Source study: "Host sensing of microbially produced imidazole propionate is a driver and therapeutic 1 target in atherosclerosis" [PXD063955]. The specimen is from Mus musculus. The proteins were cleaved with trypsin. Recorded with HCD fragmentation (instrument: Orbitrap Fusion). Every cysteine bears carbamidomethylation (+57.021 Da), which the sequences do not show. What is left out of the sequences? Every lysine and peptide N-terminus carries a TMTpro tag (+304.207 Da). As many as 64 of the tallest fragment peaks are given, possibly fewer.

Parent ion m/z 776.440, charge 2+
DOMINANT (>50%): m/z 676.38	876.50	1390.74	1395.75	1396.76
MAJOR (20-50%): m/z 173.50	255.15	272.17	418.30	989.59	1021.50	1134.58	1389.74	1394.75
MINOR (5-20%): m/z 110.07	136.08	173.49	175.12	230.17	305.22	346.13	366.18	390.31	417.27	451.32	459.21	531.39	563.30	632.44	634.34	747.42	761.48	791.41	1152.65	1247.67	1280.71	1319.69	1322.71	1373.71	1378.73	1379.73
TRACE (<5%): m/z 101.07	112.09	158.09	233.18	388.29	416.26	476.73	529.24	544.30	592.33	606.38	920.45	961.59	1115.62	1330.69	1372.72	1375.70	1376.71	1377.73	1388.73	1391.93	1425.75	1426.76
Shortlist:
1) LLTEDIYQPR (0.99)
Chemical formula: C64[13C]7H115N15[15N]2O21
Backbone bonds with an ion: 9 of 9
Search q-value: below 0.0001
Species: Bos taurus
Peak assignments:
175.12 → y1
272.17 → y2
563.30 → y4
676.38 → y5
791.41 → y6
920.45 → y7
1021.50 → y8
1134.58 → y9
418.30 → b1
531.39 → b2
632.44 → b3
761.48 → b4
876.50 → b5
989.59 → b6
1152.65 → b7
1280.71 → b8
158.09 → y1-NH3
255.15 → y2-NH3
390.31 → a1
961.59 → a6
346.13 → internal-TED
459.21 → internal-LTED
101.07 → imm(Q)
112.09 → imm(R-NH3)
136.08 → imm(Y)
305.22 → tag ion